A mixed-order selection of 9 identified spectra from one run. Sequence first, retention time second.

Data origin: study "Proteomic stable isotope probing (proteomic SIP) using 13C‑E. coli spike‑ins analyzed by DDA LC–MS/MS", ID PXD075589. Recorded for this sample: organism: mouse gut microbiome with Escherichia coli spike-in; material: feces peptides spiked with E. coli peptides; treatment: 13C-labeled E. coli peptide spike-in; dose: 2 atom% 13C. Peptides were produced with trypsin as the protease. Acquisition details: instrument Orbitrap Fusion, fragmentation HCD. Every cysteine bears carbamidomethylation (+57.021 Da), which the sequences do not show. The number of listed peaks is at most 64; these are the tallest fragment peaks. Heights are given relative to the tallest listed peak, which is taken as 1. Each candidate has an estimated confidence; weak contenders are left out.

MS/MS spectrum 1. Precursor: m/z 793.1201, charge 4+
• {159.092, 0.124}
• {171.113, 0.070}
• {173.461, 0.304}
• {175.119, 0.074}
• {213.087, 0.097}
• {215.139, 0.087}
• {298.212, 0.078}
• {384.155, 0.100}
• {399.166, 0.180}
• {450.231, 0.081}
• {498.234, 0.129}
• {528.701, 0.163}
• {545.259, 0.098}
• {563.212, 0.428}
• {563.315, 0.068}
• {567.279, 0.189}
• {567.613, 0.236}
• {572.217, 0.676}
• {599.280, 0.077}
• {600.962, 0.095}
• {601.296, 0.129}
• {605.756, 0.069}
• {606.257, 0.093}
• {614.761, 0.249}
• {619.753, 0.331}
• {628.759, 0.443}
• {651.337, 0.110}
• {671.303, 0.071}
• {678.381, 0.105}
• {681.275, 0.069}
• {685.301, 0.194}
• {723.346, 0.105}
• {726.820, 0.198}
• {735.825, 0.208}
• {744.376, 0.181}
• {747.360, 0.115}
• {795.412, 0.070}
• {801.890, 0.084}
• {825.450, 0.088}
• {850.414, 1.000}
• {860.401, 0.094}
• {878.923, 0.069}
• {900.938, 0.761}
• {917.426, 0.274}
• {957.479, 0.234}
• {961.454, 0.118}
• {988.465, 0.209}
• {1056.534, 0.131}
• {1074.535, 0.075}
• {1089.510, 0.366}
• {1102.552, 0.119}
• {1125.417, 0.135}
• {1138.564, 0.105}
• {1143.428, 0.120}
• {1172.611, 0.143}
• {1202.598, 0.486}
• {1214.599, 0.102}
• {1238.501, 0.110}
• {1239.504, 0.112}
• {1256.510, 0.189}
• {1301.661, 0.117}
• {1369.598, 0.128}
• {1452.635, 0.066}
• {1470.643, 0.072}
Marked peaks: {"Imm-W": 159.092, "y1": 175.119, "internal PD": 213.087, "internal IT": 215.139, "internal PDW": 399.166, "y4": 450.231, "internal PDWV": 498.234, "b10^2": 528.701, "y10^2": 545.259, "b11-H2O^2": 563.212, "y5": 563.315, "y15^3": 567.279, "y15^3 13C": 567.613, "b11^2": 572.217, "y16^3": 600.962, "y16^3 13C": 601.296, "b12-H2O^2": 619.753, "b12^2": 628.759, "y12^2": 651.337, "b6": 681.275, "b13^2": 685.301, "y6": 723.346, "b14-H2O^2": 726.820, "b14^2": 735.825, "y13^2": 744.376, "y14^2": 801.890, "y15^2": 850.414, "y7": 860.401, "y16^2": 900.938, "y8": 917.426, "y17^2": 957.479, "y9": 988.465, "y10": 1089.510, "b11-H2O": 1125.417, "b11": 1143.428, "y11": 1202.598, "b12-H2O": 1238.501, "b12-H2O 13C": 1239.504, "b12": 1256.510, "y12": 1301.661, "b13": 1369.598, "b14-H2O": 1452.635, "b14": 1470.643}
Candidate: DGSFHHTCGGSLITPDWVLTAGHCISTSR (secure)
tR = 60.9 min

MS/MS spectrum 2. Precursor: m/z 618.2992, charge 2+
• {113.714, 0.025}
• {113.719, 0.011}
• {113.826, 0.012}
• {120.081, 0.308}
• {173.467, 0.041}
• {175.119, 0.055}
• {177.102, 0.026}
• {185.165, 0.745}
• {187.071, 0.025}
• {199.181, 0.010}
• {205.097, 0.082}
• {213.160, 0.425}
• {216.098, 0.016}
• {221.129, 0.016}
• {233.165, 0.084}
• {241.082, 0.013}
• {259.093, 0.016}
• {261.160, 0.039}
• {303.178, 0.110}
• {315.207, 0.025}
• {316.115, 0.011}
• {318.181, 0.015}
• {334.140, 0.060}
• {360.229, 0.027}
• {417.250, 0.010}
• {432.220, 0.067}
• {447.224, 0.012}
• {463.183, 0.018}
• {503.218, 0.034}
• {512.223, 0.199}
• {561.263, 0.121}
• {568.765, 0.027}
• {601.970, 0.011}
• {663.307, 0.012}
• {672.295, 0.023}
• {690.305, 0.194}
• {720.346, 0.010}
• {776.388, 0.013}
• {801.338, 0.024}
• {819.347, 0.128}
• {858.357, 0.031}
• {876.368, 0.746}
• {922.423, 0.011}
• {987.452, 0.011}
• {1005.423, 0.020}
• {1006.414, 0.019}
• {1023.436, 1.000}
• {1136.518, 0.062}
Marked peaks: {"Imm-F": 120.081, "y1": 175.119, "internal FG-CO": 177.102, "a2": 185.165, "internal GE": 187.071, "internal FG": 205.097, "b2": 213.160, "internal LF-CO": 233.165, "internal EE-H2O": 241.082, "internal EE": 259.093, "internal LF": 261.160, "y2": 303.178, "internal GEE": 316.115, "internal LFG": 318.181, "internal FGE": 334.140, "b3": 360.229, "b4": 417.250, "y3": 432.220, "internal LFGE": 447.224, "internal FGEE": 463.183, "y8-H2O^2": 503.218, "y8^2": 512.223, "y4": 561.263, "y9^2": 568.765, "y5-H2O": 672.295, "y5": 690.305, "y6-H2O": 801.338, "y6": 819.347, "y7-H2O": 858.357, "y7": 876.368, "y8-H2O": 1005.423, "y8-NH3": 1006.414, "y8": 1023.436, "y9": 1136.518}
Candidate: VLFGEEEEQR (secure)
tR = 25.8 min

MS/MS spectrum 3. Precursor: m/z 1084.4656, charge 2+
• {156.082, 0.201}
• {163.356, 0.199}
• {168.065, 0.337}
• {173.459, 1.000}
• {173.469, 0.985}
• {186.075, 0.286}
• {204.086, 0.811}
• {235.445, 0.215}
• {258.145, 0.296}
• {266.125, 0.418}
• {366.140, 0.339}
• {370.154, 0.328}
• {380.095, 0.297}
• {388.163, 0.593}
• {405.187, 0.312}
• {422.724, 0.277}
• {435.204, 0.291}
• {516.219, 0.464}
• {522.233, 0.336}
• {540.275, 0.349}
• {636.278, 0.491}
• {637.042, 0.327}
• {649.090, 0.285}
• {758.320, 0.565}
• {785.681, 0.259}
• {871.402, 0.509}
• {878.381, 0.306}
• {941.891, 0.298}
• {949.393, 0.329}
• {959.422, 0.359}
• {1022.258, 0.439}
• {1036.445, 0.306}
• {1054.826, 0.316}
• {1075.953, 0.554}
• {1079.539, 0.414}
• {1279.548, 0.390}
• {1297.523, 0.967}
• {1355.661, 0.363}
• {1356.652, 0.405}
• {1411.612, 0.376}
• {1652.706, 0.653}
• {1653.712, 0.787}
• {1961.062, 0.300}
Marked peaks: {"y2-NH3": 258.145, "b3-H2O": 370.154, "b3": 388.163, "y3": 435.204, "b4": 516.219, "y4": 522.233, "y5": 636.278, "b7": 758.320, "b8": 871.402, "y7": 878.381, "y17^2": 959.422, "y9": 1036.445, "parent-NH3^2": 1075.953, "y11": 1297.523, "y15": 1652.706, "y15 13C": 1653.712}
Candidate: YSHQGGQITCSANQNSCQK (secure)
tR = 9.1 min

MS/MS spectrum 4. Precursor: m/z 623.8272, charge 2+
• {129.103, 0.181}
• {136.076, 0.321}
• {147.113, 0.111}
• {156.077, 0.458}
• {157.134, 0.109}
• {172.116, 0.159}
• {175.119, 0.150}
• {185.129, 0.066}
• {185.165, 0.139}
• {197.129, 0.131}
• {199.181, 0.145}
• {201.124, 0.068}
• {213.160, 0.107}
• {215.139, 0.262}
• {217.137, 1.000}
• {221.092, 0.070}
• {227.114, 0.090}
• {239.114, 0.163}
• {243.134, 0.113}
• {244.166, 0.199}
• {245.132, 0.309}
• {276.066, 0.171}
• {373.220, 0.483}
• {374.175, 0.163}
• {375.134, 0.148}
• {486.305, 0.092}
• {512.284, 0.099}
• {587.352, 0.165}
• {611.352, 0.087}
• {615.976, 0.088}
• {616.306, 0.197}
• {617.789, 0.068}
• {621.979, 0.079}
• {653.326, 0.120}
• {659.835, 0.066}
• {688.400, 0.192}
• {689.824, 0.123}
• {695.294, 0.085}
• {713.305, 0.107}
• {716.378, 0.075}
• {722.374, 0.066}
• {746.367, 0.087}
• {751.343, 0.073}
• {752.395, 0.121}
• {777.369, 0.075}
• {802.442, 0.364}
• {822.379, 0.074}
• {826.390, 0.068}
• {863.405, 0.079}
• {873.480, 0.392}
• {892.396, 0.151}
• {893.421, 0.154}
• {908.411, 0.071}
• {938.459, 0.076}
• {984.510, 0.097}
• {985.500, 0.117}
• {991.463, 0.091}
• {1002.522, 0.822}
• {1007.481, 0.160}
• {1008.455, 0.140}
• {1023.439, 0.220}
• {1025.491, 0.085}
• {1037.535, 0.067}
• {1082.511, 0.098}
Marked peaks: {"y1": 175.119, "internal TI-H2O": 197.129, "internal TI": 215.139, "a2": 217.137, "internal IE": 243.134, "b2": 245.132, "y3": 373.220, "b3": 374.175, "y4": 486.305, "y5": 587.352, "y6": 688.400, "y7": 802.442, "y8": 873.480, "y9-H2O": 984.510, "y9-NH3": 985.500, "y9": 1002.522}
Candidate: MIEANTTIPTR (secure)
tR = 25.6 min

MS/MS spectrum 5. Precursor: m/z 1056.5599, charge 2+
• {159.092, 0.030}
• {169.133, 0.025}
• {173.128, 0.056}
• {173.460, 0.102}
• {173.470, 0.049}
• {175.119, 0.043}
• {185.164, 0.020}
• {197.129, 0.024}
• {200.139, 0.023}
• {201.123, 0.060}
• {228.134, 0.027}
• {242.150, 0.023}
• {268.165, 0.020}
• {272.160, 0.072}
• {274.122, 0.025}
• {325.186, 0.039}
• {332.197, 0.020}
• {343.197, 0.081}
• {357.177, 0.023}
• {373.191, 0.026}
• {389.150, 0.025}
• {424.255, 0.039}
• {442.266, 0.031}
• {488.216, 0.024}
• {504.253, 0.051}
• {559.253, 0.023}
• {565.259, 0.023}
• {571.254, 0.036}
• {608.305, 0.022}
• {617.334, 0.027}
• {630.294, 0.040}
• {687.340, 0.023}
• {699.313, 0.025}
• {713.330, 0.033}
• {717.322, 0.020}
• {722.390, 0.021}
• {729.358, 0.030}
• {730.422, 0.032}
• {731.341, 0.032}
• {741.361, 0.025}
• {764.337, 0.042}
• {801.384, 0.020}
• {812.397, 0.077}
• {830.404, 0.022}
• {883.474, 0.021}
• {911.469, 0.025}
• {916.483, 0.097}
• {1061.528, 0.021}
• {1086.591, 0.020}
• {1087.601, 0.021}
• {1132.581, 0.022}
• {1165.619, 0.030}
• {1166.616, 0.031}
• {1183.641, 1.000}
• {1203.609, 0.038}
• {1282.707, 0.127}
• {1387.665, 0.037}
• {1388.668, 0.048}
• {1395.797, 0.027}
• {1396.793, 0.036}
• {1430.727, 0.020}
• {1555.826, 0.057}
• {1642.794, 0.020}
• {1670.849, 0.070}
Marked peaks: {"internal VP-CO": 169.133, "a2": 173.128, "y1": 175.119, "internal VP": 197.129, "b2": 201.123, "internal GIG": 228.134, "internal VAA": 242.150, "internal PGI": 268.165, "b3": 272.160, "internal CL": 274.122, "b4-H2O": 325.186, "b4": 343.197, "internal AAVD": 357.177, "internal CLV": 373.191, "internal DCL": 389.150, "b5-H2O": 424.255, "b5": 442.266, "internal VDCL": 488.216, "y5": 504.253, "y6": 617.334, "b7-H2O": 699.313, "b7": 717.322, "y7": 730.422, "b8-H2O": 812.397, "b8": 830.404, "b9-H2O": 911.469, "y9": 916.483, "y11": 1086.591, "y11 13C": 1087.601, "y12-H2O": 1165.619, "y12-NH3": 1166.616, "y12": 1183.641, "y13": 1282.707, "y14": 1395.797, "y14 13C": 1396.793, "y15": 1555.826, "y16": 1670.849}
Candidate: TVAAVDCLVPGIGEIIGGSQR (secure)
tR = 75.5 min

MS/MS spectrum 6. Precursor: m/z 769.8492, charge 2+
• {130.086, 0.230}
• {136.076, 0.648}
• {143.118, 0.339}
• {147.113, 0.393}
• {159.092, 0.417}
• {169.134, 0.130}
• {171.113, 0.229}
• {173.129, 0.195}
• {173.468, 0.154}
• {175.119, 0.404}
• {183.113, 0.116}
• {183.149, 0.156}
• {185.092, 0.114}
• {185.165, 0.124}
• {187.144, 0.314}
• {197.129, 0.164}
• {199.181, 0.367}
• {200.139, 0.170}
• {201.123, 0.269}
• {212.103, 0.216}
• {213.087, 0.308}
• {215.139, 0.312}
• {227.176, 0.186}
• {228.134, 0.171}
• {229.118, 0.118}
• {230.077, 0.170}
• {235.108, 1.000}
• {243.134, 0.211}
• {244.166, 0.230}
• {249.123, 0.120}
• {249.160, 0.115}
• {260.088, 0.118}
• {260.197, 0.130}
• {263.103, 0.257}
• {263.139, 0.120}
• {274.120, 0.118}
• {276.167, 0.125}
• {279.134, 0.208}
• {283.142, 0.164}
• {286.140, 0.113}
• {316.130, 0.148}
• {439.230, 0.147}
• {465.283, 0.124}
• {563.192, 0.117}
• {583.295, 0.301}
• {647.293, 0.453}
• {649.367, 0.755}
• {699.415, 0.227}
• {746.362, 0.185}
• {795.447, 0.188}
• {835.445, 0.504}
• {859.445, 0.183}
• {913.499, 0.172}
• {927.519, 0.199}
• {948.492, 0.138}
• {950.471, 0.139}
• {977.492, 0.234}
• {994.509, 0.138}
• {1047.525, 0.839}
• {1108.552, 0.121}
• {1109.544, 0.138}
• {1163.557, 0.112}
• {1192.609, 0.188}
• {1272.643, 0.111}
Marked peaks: {"Imm-Y": 136.076, "Imm-W": 159.092, "y1": 175.119, "a2": 235.108, "b2": 263.103, "y2": 276.167, "y3": 439.230, "y5": 649.367, "y6": 835.445, "y7": 950.471, "y8": 1047.525}
Candidate: DFNDPDWPIYTR (secure)
tR = 60.6 min

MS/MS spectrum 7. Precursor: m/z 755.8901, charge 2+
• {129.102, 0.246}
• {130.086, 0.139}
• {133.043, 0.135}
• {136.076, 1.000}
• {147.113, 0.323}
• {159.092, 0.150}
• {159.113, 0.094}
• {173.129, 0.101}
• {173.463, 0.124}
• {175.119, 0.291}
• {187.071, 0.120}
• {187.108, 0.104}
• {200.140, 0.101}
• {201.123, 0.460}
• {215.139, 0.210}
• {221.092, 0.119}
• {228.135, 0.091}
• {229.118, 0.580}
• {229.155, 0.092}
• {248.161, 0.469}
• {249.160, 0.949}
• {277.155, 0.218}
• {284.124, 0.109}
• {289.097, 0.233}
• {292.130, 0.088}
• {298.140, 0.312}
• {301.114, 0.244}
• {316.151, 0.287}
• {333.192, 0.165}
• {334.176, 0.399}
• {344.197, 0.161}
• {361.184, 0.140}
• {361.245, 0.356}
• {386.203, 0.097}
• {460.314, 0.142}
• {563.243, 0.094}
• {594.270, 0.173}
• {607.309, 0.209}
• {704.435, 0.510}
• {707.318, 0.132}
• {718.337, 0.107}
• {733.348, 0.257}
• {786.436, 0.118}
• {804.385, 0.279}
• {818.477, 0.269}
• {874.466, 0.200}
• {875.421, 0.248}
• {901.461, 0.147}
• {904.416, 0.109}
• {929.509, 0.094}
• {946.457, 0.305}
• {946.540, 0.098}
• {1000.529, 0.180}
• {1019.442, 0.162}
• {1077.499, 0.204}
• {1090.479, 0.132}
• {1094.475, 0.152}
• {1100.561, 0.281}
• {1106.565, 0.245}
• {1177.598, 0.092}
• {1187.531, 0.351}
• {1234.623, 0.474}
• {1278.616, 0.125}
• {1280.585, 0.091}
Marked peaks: {"y1-H2O": 129.102, "y1-NH3": 130.086, "Imm-C(cam)": 133.043, "Imm-Y": 136.076, "y1": 147.113, "internal IT": 215.139, "internal YG": 221.092, "y2": 248.161, "a2": 249.160, "b2": 277.155, "internal CQ": 289.097, "internal YGA": 292.130, "b3": 334.176, "internal PFV": 344.197, "y3": 361.245, "y4": 460.314, "y6": 704.435, "y7": 818.477, "y8-NH3": 929.509, "y8": 946.540, "y9": 1106.565, "y10": 1177.598, "y11": 1234.623}
Candidate: LYGACQNPFVITK (secure)
Looks chimeric with: VESVNCICVDWK (2+), giving b2 229.118, b3 316.151, y2 333.192, y5 707.318, y8 1094.475, y10 1280.585
tR = 47.2 min

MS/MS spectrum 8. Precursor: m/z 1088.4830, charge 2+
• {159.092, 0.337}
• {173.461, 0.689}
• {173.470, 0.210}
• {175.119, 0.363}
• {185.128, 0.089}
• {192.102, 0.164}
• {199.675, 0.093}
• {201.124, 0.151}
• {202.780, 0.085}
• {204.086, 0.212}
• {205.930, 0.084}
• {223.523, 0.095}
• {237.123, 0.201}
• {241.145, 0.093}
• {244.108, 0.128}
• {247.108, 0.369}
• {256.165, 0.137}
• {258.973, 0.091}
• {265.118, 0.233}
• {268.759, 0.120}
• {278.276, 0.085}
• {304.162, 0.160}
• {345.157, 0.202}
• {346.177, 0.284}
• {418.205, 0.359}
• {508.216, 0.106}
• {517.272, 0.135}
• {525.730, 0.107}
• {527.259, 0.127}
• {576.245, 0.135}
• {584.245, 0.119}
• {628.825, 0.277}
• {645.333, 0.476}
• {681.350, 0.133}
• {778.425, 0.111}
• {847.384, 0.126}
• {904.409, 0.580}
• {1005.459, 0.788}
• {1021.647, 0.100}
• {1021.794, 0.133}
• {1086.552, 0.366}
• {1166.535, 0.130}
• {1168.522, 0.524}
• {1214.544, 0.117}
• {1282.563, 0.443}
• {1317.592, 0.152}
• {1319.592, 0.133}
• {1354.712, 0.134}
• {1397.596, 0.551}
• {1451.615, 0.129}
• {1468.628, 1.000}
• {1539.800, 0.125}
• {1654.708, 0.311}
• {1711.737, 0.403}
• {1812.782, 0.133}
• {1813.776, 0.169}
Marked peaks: {"Imm-W": 159.092, "y1": 175.119, "internal TV": 201.124, "a2": 237.123, "internal GW": 244.108, "b2-H2O": 247.108, "b2": 265.118, "y2": 304.162, "internal TGW": 345.157, "b3-H2O": 346.177, "y3": 418.205, "y4": 517.272, "y10-NH3^2": 576.245, "y5": 645.333, "y7": 847.384, "y8": 904.409, "y9": 1005.459, "y10": 1168.522, "y11": 1282.563, "y12": 1397.596, "y13-NH3": 1451.615, "y13": 1468.628, "y14": 1654.708, "y15": 1711.737, "y16": 1812.782, "y16 13C": 1813.776}
Candidate: YTVTGWADNYTGSDQVNER (secure)
tR = 46.9 min

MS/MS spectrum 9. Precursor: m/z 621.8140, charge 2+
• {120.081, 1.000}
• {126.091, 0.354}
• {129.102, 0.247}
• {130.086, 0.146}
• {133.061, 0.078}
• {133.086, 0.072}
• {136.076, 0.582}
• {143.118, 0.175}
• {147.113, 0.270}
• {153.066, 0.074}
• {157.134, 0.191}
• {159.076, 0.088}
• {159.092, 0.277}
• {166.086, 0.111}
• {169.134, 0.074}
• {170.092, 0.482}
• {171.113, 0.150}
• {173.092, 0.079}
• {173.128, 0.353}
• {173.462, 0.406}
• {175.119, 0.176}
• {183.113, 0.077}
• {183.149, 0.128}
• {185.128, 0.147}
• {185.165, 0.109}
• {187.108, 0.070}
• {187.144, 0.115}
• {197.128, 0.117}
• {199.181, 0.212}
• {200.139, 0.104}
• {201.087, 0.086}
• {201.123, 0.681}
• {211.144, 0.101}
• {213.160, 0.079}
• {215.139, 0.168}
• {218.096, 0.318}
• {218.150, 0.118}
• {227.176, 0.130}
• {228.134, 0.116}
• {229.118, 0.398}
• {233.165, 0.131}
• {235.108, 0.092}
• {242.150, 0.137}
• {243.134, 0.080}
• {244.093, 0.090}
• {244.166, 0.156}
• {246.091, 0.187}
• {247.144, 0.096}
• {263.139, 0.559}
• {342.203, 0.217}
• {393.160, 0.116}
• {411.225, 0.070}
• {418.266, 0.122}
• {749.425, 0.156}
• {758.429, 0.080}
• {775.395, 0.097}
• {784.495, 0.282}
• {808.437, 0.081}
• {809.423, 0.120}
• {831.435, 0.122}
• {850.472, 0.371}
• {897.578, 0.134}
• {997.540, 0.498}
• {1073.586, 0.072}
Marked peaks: {"Imm-F": 120.081, "y1-H2O": 129.102, "y1-NH3": 130.086, "y1": 147.113, "y2-H2O": 200.139, "y2-NH3": 201.123, "a2": 218.096, "y2": 218.150, "b2": 246.091, "b3": 393.160, "y4": 418.266, "y7": 749.425, "y8": 850.472, "y9": 997.540}
Candidate: NMFTSMLSLAK (secure)
tR = 75.0 min